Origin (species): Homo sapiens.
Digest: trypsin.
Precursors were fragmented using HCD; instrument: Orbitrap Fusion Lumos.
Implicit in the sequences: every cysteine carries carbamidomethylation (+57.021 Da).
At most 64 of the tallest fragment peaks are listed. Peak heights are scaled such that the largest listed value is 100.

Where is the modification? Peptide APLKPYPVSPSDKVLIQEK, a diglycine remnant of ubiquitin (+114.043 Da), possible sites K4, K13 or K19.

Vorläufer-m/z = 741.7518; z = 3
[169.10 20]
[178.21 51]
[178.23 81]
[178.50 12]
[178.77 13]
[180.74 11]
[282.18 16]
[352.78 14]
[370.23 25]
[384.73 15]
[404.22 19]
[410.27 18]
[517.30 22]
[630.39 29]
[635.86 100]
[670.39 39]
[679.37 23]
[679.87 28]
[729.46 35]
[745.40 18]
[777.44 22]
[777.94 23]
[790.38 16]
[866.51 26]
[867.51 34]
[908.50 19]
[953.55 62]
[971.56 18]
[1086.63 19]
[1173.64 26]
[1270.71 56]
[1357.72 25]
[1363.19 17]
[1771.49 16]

Modified at K13: APLKPYPVSPSDK[GG]VLIQEK. Evidence: y_3 at 404.22, y_5 at 630.39 and y_6 at 729.46. Fits K13. Does not fit K19. The modification must be on K13, not on K4, to fit y_10²⁺ at 635.86, b_9 at 953.55 and y_10 at 1270.71.

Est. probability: 99%
Fragment ions: {"169.10": "b_2", "282.18": "b_3", "404.22": "y_3", "410.27": "b_4", "517.30": "y_4", "630.39": "y_5", "635.86": "y_10²⁺", "670.39": "b_6", "679.37": "y_11²⁺", "679.87": "y_11²⁺ M+1", "729.46": "y_6", "777.44": "y_13²⁺", "777.94": "y_13²⁺ M+1", "866.51": "b_8", "953.55": "b_9", "1086.63": "y_8", "1173.64": "y_9", "1270.71": "y_10", "1357.72": "y_11"}